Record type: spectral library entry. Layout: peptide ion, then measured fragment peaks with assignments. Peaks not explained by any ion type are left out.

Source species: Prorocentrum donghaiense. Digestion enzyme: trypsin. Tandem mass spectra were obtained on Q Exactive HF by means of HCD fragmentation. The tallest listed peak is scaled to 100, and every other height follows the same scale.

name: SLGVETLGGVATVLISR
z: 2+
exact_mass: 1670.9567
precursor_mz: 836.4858
mz_array: [102.055, 129.102, 157.097, 173.128, 175.118, 201.123, 213.087, 228.134, 229.119, 231.096, 240.134, 245.126, 258.144, 262.150, 270.179, 286.139, 329.217, 339.201, 357.214, 358.210, 375.233, 387.185, 399.226, 468.245, 486.253, 488.318, 569.292, 587.387, 682.372, 688.435, 759.471, 858.536, 915.563, 955.560, 972.580, 1085.667, 1186.712, 1315.761, 1471.831]
intensity_array: [3, 29, 10, 25, 10, 26, 8, 2, 2, 2, 2, 3, 49, 12, 3, 7, 20, 6, 8, 2, 8, 3, 2, 3, 2, 10, 7, 7, 2, 8, 25, 10, 26, 2, 100, 29, 34, 35, 2]
ann: ["imm(E)", "internal GV-CO", "internal GV", "a2", "y1", "b2", "internal ET-H2O", "internal LGG", "internal VE", "internal ET", "b3-H2O", "y2-NH3", "b3", "y2", "internal LGV", "internal GVE", "a4", "b4-H2O", "b4", "y3-NH3", "y3", "internal GVET", "internal LGVE", "b5-H2O", "b5", "y4", "b6-H2O", "y5", "b7-H2O", "y6", "y7", "y8", "y9", "y10-NH3", "y10", "y11", "y12", "y13", "y15"]
Estimated confidence: secure

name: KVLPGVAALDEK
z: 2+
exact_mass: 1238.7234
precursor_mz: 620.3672
mz_array: [101.108, 102.055, 129.102, 130.086, 147.113, 200.175, 210.161, 211.143, 228.136, 228.170, 242.150, 254.150, 256.167, 258.145, 276.155, 313.259, 323.244, 324.229, 325.187, 341.254, 391.184, 396.223, 450.242, 504.266, 509.308, 575.301, 594.396, 646.339, 802.430, 881.466, 899.481, 1012.565]
intensity_array: [9, 6, 100, 14, 21, 2, 7, 14, 2, 7, 2, 3, 3, 15, 17, 10, 19, 3, 7, 18, 3, 10, 2, 2, 9, 8, 2, 9, 10, 3, 55, 15]
ann: ["a1", "imm(E)", "y1-H2O", "y1-NH3", "y1", "a2", "b2-H2O", "b2-NH3", "internal GVA", "b2", "internal VAA", "internal PGV", "internal AAL", "y2-H2O", "y2", "a3", "b3-H2O", "b3-NH3", "internal PGVA", "b3", "y3", "internal PGVAA", "y9 2+", "y4", "internal PGVAAL", "y5", "b6", "y6", "y8", "y9-H2O", "y9", "y10"]
Estimated confidence: secure